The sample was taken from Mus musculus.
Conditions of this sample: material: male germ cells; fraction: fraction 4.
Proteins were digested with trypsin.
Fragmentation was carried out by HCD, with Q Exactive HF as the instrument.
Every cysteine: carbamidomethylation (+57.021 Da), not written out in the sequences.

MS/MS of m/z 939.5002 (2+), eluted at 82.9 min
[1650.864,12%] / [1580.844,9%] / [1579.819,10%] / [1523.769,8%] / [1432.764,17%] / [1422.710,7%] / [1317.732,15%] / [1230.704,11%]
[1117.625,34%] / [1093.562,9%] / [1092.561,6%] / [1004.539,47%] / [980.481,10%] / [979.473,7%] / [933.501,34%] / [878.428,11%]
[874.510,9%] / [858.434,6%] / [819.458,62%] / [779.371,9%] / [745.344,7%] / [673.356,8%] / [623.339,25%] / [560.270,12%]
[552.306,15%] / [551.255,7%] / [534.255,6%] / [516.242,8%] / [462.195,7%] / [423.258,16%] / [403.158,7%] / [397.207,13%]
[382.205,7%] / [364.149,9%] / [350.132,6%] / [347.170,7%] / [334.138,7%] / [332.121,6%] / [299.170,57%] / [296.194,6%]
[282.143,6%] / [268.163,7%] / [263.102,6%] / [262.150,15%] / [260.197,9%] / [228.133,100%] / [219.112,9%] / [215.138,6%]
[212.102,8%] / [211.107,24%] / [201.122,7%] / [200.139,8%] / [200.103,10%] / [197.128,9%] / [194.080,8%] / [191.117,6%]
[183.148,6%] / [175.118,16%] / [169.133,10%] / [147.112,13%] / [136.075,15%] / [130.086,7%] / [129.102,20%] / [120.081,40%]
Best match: VQAFDSLLANPVAEYLK
Confidence in the match: 99%
Formula: C87H136N20O26; Monoisotopic mass: 1876.9935 Da; Explained intensity: 80%; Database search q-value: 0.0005; Precursor neutral mass: 1876.986 Da; Peptide ends: one end was not made by the enzyme
Peak annotations: imm(F) (120.081), y1-H2O (129.102), y1-NH3 (130.086), imm(Y) (136.075), y1 (147.112), int. PV-CO (169.133), int. AF-CO (191.117), int. PV (197.128), int. QA (200.103), a2 (200.139), int. SL (201.122), b2-NH3 (211.107), int. NP (212.102), int. AF (219.112), b2 (228.133), y2 (260.197), int. FD (263.102), int. PVA (268.163), b3-NH3 (282.143), b3 (299.170), int. FDS-H2O (332.121), int. AFD (334.138), int. QAF (347.170), int. FDS (350.132), int. AEY (364.149), int. ANPV (382.205), int. PVAE (397.207), y3 (423.258), int. QAFD (462.195), y4 (552.306), int. PVAEY (560.270), y5 (623.339), int. PVAEYL (673.356), y7 (819.458), y8 (933.501), y9 (1004.539), y10 (1117.625), y11 (1230.704), y12 (1317.732), y13 (1432.764), y14 (1579.819), y15 (1650.864)